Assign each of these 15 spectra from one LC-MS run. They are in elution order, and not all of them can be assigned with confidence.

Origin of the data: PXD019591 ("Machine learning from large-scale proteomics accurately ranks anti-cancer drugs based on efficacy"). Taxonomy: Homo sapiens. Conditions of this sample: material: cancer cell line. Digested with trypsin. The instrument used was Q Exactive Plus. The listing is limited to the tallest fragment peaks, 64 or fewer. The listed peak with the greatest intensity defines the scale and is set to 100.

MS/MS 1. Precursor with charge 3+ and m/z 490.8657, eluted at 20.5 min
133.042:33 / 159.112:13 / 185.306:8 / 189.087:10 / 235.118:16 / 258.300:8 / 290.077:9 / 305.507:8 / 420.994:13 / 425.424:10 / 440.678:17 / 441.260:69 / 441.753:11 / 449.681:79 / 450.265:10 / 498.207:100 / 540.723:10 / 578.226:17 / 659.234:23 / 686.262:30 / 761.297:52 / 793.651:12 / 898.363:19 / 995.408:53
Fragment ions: 761.297 -> y5; 898.363 -> y6 +H; 449.681 -> y6++; 995.408 -> y7 +P; 498.207 -> y7++; 578.226 -> y8++ +C(+57.02); 686.262 -> y10++ +SE; 440.678 -> y6-H2O++; 159.112 -> a2; 235.118 -> PH internal; 133.042 -> imm C(cam)
Suggested sequence: VSEC(+57.02)PHTY(+79.97)QNR
Probability: 99%
Molecular formula: C57H88N19O23PS
Precursor mass error: -0.4 ppm
Matched intensity: 68%

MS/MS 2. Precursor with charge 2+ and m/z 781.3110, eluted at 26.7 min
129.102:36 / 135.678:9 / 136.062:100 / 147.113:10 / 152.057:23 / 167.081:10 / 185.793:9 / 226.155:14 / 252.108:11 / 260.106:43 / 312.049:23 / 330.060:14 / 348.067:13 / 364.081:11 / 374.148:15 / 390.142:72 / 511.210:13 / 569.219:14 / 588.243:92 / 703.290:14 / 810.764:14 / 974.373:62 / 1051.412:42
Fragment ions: 147.113 -> y1 +K; 390.142 -> y2 +Y(+79.97); 588.243 -> y4 +PT; 1051.412 -> y8; 260.106 -> b2 +MQ; 374.148 -> b3 +N; 511.210 -> b4 +H; 974.373 -> b8; 129.102 -> y1-H2O; 252.108 -> NH internal
Suggested sequence: MQNHGYENPTY(+79.97)K
Probability: 95%
Molecular formula: C64H93N18O24PS
Precursor mass error: +0.4 ppm
Matched intensity: 60%

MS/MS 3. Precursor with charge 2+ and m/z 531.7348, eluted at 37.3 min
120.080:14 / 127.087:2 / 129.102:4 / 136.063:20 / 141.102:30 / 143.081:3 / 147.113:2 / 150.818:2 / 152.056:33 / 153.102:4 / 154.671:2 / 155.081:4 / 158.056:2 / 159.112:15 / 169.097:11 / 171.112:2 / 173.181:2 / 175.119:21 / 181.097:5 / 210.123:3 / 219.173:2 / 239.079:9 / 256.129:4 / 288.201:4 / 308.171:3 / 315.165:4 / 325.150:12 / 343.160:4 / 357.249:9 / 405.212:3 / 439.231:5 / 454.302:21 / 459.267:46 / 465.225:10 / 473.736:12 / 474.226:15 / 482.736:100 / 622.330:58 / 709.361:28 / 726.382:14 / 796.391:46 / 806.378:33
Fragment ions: 175.119 -> y1 +R; 288.201 -> y2 +I; 459.267 -> y4 +GN; 622.330 -> y5 +Y; 709.361 -> y6 +S; 796.391 -> y7 +S; 439.231 -> y8-H2O++; 169.097 -> b2-H3PO4; 256.129 -> b3-H3PO4; 343.160 -> b4-H3PO4; 239.079 -> a2
Suggested sequence: S(+79.97)VSSYGNIR
Probability: 99%
Molecular formula: C41H68N13O18P
Precursor mass error: +0.7 ppm
Matched intensity: 38%

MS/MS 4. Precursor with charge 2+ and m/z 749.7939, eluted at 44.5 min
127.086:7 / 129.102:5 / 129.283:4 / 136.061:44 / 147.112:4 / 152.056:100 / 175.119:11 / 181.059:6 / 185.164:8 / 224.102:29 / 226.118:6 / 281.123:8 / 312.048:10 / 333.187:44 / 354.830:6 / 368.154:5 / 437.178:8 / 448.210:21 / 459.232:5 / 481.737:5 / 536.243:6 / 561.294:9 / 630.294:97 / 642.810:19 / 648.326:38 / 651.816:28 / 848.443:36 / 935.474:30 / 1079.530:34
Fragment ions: 175.119 -> y1 +R; 333.187 -> y3 +GT; 448.210 -> y4 +D; 561.294 -> y5 +L; 648.326 -> y6 +S; 848.443 -> y8 +VT; 935.474 -> y9 +S; 1079.530 -> y11 +GS; 459.232 -> y9-H2O++
Suggested sequence: T(+79.97)AS(+79.97)GSSVTSLDGTR
Probability: 95%
Molecular formula: C52H93N17O30P2
Precursor mass error: -1.1 ppm
Matched intensity: 36%

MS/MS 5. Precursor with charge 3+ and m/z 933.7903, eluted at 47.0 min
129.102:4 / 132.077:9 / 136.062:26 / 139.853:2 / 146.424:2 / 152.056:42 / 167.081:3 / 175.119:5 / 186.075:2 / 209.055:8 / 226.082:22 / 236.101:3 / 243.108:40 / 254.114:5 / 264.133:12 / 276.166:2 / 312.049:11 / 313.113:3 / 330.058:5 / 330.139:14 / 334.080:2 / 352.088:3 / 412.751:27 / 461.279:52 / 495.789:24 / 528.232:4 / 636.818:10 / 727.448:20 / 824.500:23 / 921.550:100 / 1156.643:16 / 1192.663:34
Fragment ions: 175.119 -> y1 +R; 276.166 -> y2 +T; 727.448 -> y6; 824.500 -> y7 +P; 412.751 -> y7++; 921.550 -> y8 +P; 461.279 -> y8++; 1192.663 -> y11 +PSS; 243.108 -> b2 +NQ; 330.139 -> b3 +S; 528.232 -> b5 +PT; 495.789 -> y9-H2O++; 226.082 -> b2-NH3; 313.113 -> b3-NH3
Suggested sequence: NQSPTEAEKPASSS(+79.97)LPSSPPPQLLTR
Probability: 40%
Competing matches: NQSPTEAEKPASS(+79.97)SLPSSPPPQLLTR, 15%; NQSPTEAEKPAS(+79.97)SSLPSSPPPQLLTR, 15%; NQSPTEAEKPASSSLPSS(+79.97)PPPQLLTR, 15%

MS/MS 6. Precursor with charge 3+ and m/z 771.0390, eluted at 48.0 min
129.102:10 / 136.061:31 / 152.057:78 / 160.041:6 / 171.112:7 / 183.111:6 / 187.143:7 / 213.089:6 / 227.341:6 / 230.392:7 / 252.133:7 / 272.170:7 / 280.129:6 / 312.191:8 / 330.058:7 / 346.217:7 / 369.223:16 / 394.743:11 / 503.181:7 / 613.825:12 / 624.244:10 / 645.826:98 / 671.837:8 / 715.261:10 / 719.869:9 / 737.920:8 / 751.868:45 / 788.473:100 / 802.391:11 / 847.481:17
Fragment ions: 272.170 -> y2 +PR; 369.223 -> y3 +P; 346.217 -> y6++ +PPK; 788.473 -> y7 +P; 394.743 -> y7++; 645.826 -> y11++; 751.868 -> y13++ +PD; 802.391 -> y14++ +T; 613.825 -> y11-CH4SO++; 719.869 -> y13-CH4SO++; 183.111 -> b2-H3PO4; 213.089 -> PD internal; 312.191 -> LTP internal; 503.181 -> PEM(+15.99)E internal; 715.261 -> PDPEM(+15.99)E internal
Suggested sequence: LS(+79.97)SLNLTPDPEM(+15.99)EPPPKPPR
Probability: 60%
Competing matches: LSS(+79.97)LNLTPDPEM(+15.99)EPPPKPPR, 25%; LSSLNLT(+79.97)PDPEM(+15.99)EPPPKPPR, 5%

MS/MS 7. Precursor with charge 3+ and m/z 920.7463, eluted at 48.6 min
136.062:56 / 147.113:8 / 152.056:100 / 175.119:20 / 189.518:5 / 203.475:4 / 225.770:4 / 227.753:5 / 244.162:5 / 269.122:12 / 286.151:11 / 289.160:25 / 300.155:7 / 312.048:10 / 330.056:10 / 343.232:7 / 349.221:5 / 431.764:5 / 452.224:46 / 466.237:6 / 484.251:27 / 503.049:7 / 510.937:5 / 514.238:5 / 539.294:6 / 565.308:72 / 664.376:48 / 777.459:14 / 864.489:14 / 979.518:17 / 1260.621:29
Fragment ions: 175.119 -> y1 +R; 289.160 -> y2 +N; 452.224 -> y3 +Y; 565.308 -> y4 +L; 664.376 -> y5 +V; 777.459 -> y6 +L; 864.489 -> y7 +S; 979.518 -> y8 +D; 286.151 -> b2 +ER; 484.251 -> b4 +PT; 269.122 -> b2-NH3; 466.237 -> b4-H2O
Suggested sequence: ERPTPSLNNNC(+57.02)TTS(+79.97)EDSLVLYNR
Probability: 30%
Competing matches: ERPTPS(+79.97)LNNNC(+57.02)TTSEDSLVLYNR, 25%; ERPTPSLNNNC(+57.02)TT(+79.97)SEDSLVLYNR, 15%; ERPTPSLNNNC(+57.02)T(+79.97)TSEDSLVLYNR, 15%

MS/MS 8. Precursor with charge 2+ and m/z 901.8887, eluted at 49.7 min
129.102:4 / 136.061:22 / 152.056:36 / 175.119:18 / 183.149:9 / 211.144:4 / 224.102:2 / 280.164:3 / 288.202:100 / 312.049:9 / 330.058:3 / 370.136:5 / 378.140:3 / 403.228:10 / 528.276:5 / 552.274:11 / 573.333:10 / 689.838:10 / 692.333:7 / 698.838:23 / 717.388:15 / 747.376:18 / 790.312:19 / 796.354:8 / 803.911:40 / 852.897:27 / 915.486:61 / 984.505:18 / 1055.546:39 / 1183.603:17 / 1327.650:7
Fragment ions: 175.119 -> y1 +R; 288.202 -> y2 +I; 403.228 -> y3 +D; 573.333 -> y5 +AV; 717.388 -> y7 +GS; 915.486 -> y9 +PT; 211.144 -> b2 +LP; 378.140 -> b3 +S(+79.97); 984.505 -> y10-H3PO4; 1055.546 -> y11-H3PO4; 528.276 -> y11-H3PO4++; 1183.603 -> y13-H3PO4; 1327.650 -> y15-H3PO4; 796.354 -> y17-H3PO4++; 280.164 -> b3-H3PO4; 552.274 -> b7-H3PO4; 790.312 -> b9-H3PO4; 183.149 -> a2; 852.897 -> prec-H3PO4++
Suggested sequence: LPS(+79.97)GSGAAS(+79.97)PTGSAVDIR
Probability: 98%
Molecular formula: C68H117N21O32P2
Precursor mass error: -1.1 ppm
Matched intensity: 68%

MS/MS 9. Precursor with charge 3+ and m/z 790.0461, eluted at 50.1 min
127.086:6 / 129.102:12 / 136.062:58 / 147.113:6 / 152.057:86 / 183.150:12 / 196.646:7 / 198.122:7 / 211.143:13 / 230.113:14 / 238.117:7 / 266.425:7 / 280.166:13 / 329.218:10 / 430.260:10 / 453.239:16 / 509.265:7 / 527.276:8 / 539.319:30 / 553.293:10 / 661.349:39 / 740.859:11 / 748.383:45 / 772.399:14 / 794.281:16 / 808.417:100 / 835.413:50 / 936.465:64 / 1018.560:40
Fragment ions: 147.113 -> y1 +K; 808.417 -> b9; 1018.560 -> b11 +PL; 129.102 -> y1-H2O; 329.218 -> y3-H3PO4; 430.260 -> y4-H3PO4; 661.349 -> y7-H3PO4; 748.383 -> y8-H3PO4; 835.413 -> y9-H3PO4; 936.465 -> y10-H3PO4; 238.117 -> b3-H2O; 127.086 -> a2; 183.150 -> LP-CO internal; 211.143 -> LP internal; 230.113 -> TQ internal
Suggested sequence: GPTGPPSTLPLSTQTSSGSSTLS(+79.97)K
Probability: 55%
Competing matches: GPTGPPSTLPLSTQTSSGSST(+79.97)LSK, 15%; GPTGPPSTLPLSTQTSSGSS(+79.97)TLSK, 10%; GPTGPPSTLPLSTQTSSGS(+79.97)STLSK, 10%

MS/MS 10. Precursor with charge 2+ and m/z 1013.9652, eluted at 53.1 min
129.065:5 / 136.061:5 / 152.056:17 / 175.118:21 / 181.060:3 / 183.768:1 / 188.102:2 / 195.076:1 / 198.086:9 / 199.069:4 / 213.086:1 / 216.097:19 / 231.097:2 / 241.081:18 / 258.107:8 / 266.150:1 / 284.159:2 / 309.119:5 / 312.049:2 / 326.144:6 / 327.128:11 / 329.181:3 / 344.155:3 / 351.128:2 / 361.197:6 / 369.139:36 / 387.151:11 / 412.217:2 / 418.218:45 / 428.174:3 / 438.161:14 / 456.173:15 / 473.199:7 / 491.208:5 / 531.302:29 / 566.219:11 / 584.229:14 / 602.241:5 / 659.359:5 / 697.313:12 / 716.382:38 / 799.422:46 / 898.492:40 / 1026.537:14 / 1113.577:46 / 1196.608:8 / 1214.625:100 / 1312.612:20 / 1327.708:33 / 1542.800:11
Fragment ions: 175.118 -> y1 +R; 361.197 -> y2 +W; 418.218 -> y3 +G; 531.302 -> y4 +I; 659.359 -> y5 +Q; 716.382 -> y6 +G; 1312.612 -> y11; 387.151 -> b3 +EEQ; 602.241 -> b5 +SQ; 799.422 -> y7-H3PO4; 898.492 -> y8-H3PO4; 1026.537 -> y9-H3PO4; 1113.577 -> y10-H3PO4; 1214.625 -> y11-H3PO4; 1327.708 -> y12-H3PO4; 1542.800 -> y14-H3PO4; 241.081 -> b2-H2O; 369.139 -> b3-H2O; 456.173 -> b4-H2O; 584.229 -> b5-H2O; 697.313 -> b6-H2O; 231.097 -> a2; 188.102 -> QS-CO internal; 198.086 -> QS-H2O internal; 216.097 -> QS internal; 258.107 -> EQ internal; 326.144 -> QSQ-H2O internal; 329.181 -> SQI internal; 344.155 -> QSQ internal; 473.199 -> EQSQ internal
Suggested sequence: EEQSQITSQVT(+79.97)GQIGWR
Probability: 99%
Molecular formula: C82H132N25O33P
Precursor mass error: +0.1 ppm
Matched intensity: 86%

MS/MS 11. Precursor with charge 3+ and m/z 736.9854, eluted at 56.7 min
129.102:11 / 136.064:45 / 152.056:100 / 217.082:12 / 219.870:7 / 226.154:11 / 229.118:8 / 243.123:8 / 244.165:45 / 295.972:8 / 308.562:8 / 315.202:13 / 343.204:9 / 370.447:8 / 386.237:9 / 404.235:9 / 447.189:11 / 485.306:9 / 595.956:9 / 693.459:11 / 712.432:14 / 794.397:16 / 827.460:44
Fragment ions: 244.165 -> y2 +PK; 315.202 -> y3 +A; 386.237 -> y4 +A; 485.306 -> y5 +V; 712.432 -> y7 +LN; 827.460 -> y8 +D; 129.102 -> y1-H2O; 226.154 -> y2-H2O
Suggested sequence: TGTC(+57.02)RIS(+79.97)MS(+79.97)EVDLNVAAPK
Probability: 25%
Competing matches: TGT(+79.97)C(+57.02)RISMS(+79.97)EVDLNVAAPK, 15%; TGT(+79.97)C(+57.02)RIS(+79.97)MSEVDLNVAAPK, 15%; T(+79.97)GTC(+57.02)RISMS(+79.97)EVDLNVAAPK, 15%

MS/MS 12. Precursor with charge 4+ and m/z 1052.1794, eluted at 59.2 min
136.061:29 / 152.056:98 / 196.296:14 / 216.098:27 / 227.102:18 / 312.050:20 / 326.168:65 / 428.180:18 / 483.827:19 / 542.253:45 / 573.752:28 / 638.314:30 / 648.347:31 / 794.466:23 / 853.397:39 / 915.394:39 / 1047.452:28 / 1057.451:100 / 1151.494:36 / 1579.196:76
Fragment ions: 648.347 -> y5; 573.752 -> y9++; 915.394 -> y16++; 216.098 -> b2 +SQ; 542.253 -> b6-H3PO4
Suggested sequence: SQSAS(+79.97)VESIPEVLEEC(+57.02)TS(+79.97)PADHSDSASVHDMDYVNPR
Probability: 10%
Competing matches: SQS(+79.97)ASVESIPEVLEEC(+57.02)TS(+79.97)PADHSDSASVHDMDYVNPR, 10%; SQSASVES(+79.97)IPEVLEEC(+57.02)TS(+79.97)PADHSDSASVHDMDYVNPR, 5%

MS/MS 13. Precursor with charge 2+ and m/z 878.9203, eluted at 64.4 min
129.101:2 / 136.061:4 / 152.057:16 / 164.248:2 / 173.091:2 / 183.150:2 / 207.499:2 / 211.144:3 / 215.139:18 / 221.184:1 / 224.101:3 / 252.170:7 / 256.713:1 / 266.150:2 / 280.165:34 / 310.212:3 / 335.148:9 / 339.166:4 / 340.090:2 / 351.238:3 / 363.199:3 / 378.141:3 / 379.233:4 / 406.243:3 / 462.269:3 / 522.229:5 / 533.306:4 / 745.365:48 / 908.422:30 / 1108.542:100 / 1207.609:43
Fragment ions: 335.148 -> y2 +C(+57.02)R; 745.365 -> y6; 908.422 -> y7 +Y; 1108.542 -> y9 +SL; 1207.609 -> y10 +V; 173.091 -> b2 +AT; 340.090 -> b3 +S(+79.97); 339.166 -> b4-H3PO4; 183.150 -> PL-CO internal; 211.144 -> PL internal; 310.212 -> PLV internal; 378.141 -> S(+79.97)PL internal
Suggested sequence: ATS(+79.97)PLVSLYPALEC(+57.02)R
Probability: 98%
Molecular formula: C74H122N19O26PS
Precursor mass error: -0.4 ppm
Matched intensity: 68%

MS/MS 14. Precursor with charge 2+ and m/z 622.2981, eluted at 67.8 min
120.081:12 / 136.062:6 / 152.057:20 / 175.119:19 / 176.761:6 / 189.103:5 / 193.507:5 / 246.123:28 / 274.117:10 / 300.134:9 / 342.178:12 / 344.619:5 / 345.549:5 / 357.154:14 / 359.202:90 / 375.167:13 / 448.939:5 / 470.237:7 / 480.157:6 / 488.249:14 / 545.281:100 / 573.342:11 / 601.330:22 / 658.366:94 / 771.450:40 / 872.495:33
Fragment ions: 175.119 -> y1 +R; 359.202 -> y3 +PS; 545.281 -> y4 +W; 658.366 -> y5 +L; 771.450 -> y6 +L; 872.495 -> y7 +T; 342.178 -> y3-NH3; 274.117 -> b3-H3PO4; 375.167 -> b4-H3PO4; 488.249 -> b5-H3PO4; 601.330 -> b6-H3PO4; 120.081 -> imm F
Suggested sequence: GS(+79.97)FTLLWPSR
Probability: 98%
Molecular formula: C55H83N14O17P
Precursor mass error: +1.5 ppm
Matched intensity: 78%

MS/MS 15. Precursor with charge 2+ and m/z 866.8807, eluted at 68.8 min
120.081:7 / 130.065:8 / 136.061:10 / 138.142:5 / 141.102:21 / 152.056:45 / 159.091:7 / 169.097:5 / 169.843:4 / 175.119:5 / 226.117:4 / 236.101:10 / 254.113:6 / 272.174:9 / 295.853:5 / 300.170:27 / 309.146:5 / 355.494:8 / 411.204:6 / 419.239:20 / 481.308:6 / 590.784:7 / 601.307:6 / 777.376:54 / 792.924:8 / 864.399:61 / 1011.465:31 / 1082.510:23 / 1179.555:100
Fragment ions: 175.119 -> y1 +R; 419.239 -> y3 +PF; 777.376 -> y6 +PTC(+57.02); 864.399 -> y7 +S; 1011.465 -> y8 +F; 1082.510 -> y9 +A; 1179.555 -> y10 +P; 300.170 -> b2 +LW; 272.174 -> a2; 141.102 -> PA-CO internal; 169.097 -> PA internal; 120.081 -> imm F; 159.091 -> imm W
Suggested sequence: LWSS(+79.97)PAFSPTC(+57.02)PFR
Probability: 75%
Competing matches: LWS(+79.97)SPAFSPTC(+57.02)PFR, 25%